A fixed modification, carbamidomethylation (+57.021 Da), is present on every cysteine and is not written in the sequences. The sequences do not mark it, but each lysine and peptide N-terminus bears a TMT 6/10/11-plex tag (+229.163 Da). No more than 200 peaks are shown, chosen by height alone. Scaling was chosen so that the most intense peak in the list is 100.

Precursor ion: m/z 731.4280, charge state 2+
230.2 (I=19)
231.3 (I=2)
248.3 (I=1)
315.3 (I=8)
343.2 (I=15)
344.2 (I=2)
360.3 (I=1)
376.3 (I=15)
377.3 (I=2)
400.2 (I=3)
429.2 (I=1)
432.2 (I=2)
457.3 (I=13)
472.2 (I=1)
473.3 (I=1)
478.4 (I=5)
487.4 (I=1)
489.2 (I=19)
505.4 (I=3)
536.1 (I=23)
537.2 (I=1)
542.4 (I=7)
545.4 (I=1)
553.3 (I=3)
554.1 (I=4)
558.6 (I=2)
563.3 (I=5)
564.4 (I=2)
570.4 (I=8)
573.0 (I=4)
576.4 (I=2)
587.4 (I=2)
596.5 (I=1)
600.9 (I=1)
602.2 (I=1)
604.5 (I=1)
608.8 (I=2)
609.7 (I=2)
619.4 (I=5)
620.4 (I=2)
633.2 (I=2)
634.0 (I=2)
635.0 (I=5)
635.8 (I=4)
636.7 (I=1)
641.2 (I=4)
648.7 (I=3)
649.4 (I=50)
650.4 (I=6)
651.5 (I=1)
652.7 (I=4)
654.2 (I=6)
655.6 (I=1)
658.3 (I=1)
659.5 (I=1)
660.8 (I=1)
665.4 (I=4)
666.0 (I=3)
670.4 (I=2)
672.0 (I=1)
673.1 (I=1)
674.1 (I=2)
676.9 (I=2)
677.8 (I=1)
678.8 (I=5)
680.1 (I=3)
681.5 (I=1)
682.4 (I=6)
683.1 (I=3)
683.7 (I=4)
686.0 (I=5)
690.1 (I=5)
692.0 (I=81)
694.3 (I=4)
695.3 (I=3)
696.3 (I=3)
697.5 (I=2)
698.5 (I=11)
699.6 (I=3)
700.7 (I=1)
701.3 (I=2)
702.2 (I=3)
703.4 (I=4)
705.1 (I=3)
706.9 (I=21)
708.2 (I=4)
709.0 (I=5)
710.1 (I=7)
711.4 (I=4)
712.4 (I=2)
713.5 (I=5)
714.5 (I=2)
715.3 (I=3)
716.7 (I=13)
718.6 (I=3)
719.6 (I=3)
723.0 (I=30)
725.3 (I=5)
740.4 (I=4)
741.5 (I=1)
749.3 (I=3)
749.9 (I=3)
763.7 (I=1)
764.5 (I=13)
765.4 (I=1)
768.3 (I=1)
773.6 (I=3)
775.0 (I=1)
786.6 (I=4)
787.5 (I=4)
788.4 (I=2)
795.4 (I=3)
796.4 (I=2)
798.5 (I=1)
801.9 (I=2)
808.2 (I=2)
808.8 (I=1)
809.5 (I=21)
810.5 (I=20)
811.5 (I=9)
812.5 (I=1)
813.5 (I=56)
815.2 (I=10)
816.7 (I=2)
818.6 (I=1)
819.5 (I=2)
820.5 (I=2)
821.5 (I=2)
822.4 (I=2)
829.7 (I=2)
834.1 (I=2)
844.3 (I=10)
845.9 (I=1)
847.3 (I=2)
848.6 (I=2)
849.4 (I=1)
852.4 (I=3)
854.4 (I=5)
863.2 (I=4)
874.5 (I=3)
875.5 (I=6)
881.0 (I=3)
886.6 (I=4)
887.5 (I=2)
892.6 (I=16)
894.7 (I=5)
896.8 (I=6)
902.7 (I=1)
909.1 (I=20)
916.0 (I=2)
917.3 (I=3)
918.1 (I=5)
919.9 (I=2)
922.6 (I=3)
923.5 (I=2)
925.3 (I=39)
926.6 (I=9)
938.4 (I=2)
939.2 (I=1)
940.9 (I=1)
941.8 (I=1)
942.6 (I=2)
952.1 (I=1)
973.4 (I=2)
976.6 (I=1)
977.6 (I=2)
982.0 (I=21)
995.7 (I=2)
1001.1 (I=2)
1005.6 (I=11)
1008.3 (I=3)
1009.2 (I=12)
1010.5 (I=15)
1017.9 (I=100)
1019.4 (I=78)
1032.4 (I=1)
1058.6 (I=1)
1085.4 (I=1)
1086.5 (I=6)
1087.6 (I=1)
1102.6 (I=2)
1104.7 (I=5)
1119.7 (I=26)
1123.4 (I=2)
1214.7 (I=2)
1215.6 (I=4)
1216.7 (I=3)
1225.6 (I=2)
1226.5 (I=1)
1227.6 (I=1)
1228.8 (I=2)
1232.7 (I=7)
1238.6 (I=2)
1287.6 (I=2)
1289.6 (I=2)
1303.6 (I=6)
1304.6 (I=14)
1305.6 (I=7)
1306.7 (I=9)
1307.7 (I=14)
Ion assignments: 376.3 is y1 +K | 649.4 is y3 +IC | 764.5 is y4 +D | 892.6 is y5 +Q | 1005.6 is y6 +L | 1119.7 is y7 +N | 343.2 is b1 +I | 457.3 is b2 +N | 570.4 is b3 +L | 698.5 is b4 +Q | 813.5 is b5 +D | 926.6 is b6 +I | 874.5 is y5-H2O | 875.5 is y5-NH3 | 1102.6 is y7-NH3 | 553.3 is b3-NH3 | 315.3 is a1 | 542.4 is a3 | 377.3 is y1 13C | 650.4 is y3 13C | 699.6 is b4 13C | 765.4 is y4 13C
Best hit: INLQDICK [0.99]
Formula: C58[13C]8H114N14[15N]2O18S
Monoisotopic mass: 1460.8427 Da
Error: -0.8 ppm
Protein match: Guanine nucleotide-binding protein alpha-1 subunit (GPA1, P08539)
Protein positions: 202-209
Stretches of unproven order: none

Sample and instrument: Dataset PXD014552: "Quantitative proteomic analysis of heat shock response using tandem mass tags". The sample was prepared from Saccharomyces cerevisiae. Recorded for this sample: run type: fraction series; method: TMT 2-plex, multinotch SPS-MS3, Orbitrap Fusion; fraction: super-fraction 10. Fragment masses are of low resolution, good to about 0.5 m/z.